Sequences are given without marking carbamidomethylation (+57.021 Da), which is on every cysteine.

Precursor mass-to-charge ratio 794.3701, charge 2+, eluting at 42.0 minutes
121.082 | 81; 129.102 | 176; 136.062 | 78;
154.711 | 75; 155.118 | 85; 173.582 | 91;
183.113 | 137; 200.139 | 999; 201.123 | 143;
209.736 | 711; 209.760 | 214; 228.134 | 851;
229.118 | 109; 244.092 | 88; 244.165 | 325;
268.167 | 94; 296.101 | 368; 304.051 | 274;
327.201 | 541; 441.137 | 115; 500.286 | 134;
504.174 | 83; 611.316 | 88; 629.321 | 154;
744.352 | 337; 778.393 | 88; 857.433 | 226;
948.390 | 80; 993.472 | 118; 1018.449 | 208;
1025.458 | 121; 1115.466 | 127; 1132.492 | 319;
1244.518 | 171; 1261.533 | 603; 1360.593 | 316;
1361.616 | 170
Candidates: {"NLVEN(deam)CLDEQQPK": "75%"}
Measured neutral mass: 1586.726 Da
Peak identities:
mz,ion
129.102,y1-H2O
200.139,a2
201.123,internal-VE-CO
228.134,b2
229.118,internal-VE
244.165,y2
327.201,b3
500.286,y4
504.174,internal-VEN(deam)C
611.316,y5-H2O
629.321,y5
744.352,y6
857.433,y7
1115.466,y9-NH3
1132.492,y9
1244.518,y10-NH3
1261.533,y10
1360.593,y11

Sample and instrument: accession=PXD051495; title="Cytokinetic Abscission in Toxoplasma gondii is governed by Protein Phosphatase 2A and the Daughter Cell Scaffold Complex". Source organism: Toxoplasma gondii. The study characterizes a predicted protein phosphatase 2A complex (PP2A-2) and Daughter Cell Scaffold proteins needed for cytokinetic abscission in Toxoplasma gondii tachyzoites. Co-immunoprecipitation of epitope-tagged PP2A-A2 (myc) and PP2A-C2 (Ty) from conditional knockdown strains, with the parental DiCre strain as control, was analysed by mass spectrometry to find interacting partners, in one biological replicate; the soluble input fraction was also analysed. enzyme=trypsin. Data acquired on Q Exactive HF.